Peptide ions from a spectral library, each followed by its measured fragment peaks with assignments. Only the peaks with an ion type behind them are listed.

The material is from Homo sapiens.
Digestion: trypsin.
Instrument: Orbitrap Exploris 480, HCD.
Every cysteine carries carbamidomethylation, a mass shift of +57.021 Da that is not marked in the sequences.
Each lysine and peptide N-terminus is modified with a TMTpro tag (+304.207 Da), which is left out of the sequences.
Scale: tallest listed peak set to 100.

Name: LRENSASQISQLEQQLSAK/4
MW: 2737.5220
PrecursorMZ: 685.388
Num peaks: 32
214.155 7 int. QI-CO
216.098 17 int. SQ
225.123 6 int. LE-H2O
240.098 31 int. EQ-H2O
242.150 6 int. QI
243.134 11 int. LE
257.124 11 int. QQ
258.109 6 int. EQ
305.214 20 intact tag
329.182 7 int. SQI
418.298 5 b1+
451.320 89 y1+
479.769 14 b6-NH3++
488.281 8 b6++
522.357 42 y2+
522.791 6 b7-H2O++
531.797 11 b7++
586.820 9 b8-H2O++
595.826 100 b8++
609.389 93 y3+
652.368 40 b9++
695.884 42 b10++
722.473 26 y4+
750.908 33 b11-H2O++
759.913 64 b11++
807.457 16 b12-H2O++
816.456 17 b12++
880.977 18 b13++
1062.587 5 b7+
1152.609 6 y18-NH3++
1190.643 13 b8+
1390.762 6 b10+
Confidence: confident

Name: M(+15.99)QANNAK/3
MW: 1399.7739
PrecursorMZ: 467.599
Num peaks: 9
305.215 72 intact tag
451.320 100 y1+
452.250 68 b1+
516.311 17 b2-CH4SO+
522.357 19 y2+
580.309 37 b2+
619.375 6 y3-NH3+
636.402 7 y3+
651.347 7 b3+
Confidence: confident

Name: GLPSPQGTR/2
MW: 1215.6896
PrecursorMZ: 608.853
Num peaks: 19
112.087 22 immonium R-NH3
158.092 31 y1-NH3+
175.119 100 y1+
283.140 19 int. PQG
305.214 72 intact tag
316.161 15 y3-NH3+
333.188 23 y3+
362.236 76 b1+
410.203 19 int. PSPQ
447.325 37 a2+
475.319 95 b2+
541.273 75 y5-NH3+
558.299 44 y5+
631.409 17 a4+
641.395 21 b4-H2O+
659.404 83 b4+
725.357 44 y7-NH3+
742.384 93 y7+
855.468 13 y8+
Confidence: confident